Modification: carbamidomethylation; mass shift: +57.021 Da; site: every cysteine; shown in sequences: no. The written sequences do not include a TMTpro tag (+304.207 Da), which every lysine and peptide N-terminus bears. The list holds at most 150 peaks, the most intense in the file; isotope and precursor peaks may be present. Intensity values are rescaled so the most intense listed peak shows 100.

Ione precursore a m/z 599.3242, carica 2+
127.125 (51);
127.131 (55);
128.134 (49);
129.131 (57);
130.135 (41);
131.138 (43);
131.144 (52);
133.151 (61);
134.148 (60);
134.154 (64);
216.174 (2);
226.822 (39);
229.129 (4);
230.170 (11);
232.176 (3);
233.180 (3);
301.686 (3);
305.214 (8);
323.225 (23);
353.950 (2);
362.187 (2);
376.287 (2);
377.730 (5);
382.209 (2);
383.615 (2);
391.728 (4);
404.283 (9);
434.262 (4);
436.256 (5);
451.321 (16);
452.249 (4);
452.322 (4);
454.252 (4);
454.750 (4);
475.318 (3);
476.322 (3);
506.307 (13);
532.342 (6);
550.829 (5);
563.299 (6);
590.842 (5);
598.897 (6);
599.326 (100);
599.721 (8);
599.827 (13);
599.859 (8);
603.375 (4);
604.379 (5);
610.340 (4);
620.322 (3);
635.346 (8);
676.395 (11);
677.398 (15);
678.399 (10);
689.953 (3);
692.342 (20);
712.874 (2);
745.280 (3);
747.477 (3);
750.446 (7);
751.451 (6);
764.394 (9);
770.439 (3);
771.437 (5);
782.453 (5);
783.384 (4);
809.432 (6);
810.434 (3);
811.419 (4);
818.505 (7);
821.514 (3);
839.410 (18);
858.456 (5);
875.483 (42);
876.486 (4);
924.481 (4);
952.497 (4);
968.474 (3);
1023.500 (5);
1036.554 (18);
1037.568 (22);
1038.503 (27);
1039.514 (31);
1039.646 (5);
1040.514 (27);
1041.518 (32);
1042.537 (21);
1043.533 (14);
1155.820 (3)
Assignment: EEEFIAR
ID confidence: very strong
Modified residues: only the fixed ones | Mass error: -2.0 ppm | From protein: ABC transporter, ATP-binding protein (Bd1414, Q6MN48) | Residues: 272-278 | Taxon: Bdellovibrio bacteriovorus | Neutral mass: 1196.634 Da | Order not shown by the fragments: A6-R7
Explained peaks: 127.125 is reporter ion, 127.131 is reporter ion, 128.134 is reporter ion, 129.131 is reporter ion, 130.135 is reporter ion, 131.138 is reporter ion, 131.144 is reporter ion, 133.151 is reporter ion, 134.148 is reporter ion, 134.154 is reporter ion, 229.129 is y2-NH3, 305.214 is cleaved tag, 434.262 is b1, 506.307 is y4, 563.299 is b2, 599.326 is p++, 599.827 is p++ M+1, 635.346 is y5, 692.342 is b3, 764.394 is y6, 811.419 is a4, 839.410 is b4, 952.497 is b5

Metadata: The origin of the sample is Bdellovibrio bacteriovorus HD100. The sample: strain: HD100 and K-12 MG1655; material: cell pellet; genotype: wild type; medium: Ca/HEPES buffer. The digestion used trypsin. The instrument in this experiment was Orbitrap Fusion Lumos.